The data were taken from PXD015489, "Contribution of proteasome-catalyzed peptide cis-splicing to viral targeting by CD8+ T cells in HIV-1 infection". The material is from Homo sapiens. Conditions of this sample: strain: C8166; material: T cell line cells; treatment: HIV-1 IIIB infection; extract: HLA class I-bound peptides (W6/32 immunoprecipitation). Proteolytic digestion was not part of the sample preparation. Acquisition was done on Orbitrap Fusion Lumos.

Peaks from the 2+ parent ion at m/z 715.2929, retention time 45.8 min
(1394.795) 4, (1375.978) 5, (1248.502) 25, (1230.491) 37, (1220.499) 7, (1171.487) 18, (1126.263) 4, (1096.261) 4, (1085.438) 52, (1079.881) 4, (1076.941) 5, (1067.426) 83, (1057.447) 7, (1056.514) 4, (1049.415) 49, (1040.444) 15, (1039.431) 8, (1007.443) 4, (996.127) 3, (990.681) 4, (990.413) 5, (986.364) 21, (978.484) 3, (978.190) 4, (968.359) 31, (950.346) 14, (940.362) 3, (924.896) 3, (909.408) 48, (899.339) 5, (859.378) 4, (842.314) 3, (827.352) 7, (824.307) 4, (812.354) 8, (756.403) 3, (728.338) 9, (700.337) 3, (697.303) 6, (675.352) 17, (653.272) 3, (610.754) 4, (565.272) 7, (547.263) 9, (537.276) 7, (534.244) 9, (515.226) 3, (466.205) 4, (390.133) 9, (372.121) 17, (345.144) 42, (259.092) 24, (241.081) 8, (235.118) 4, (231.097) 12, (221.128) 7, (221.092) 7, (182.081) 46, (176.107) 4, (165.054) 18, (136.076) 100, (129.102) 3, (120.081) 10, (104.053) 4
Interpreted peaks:
182.081,y1
345.144,y2
812.354,y7
909.408,y8
1040.444,y9
1171.487,y10
259.092,b2
390.133,b3
842.314,b7
899.339,b8
986.364,b9
1085.438,b10
1248.502,b11
241.081,b2-H2O
372.121,b3-H2O
824.307,b7-H2O
968.359,b9-H2O
1067.426,b10-H2O
1230.491,b11-H2O
231.097,a2
1057.447,a10
1220.499,a11
235.118,int PH
466.205,int PHSGS
565.272,int PHSGSV
104.053,imm. M
136.076,imm. Y
First choice: EEMMPHSGSVYY, probability 99%
Chemical formula: C62H88N14O21S2
Mass error: +1.6 ppm
Bonds covered: 9 of 11
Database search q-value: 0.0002
Species: Homo sapiens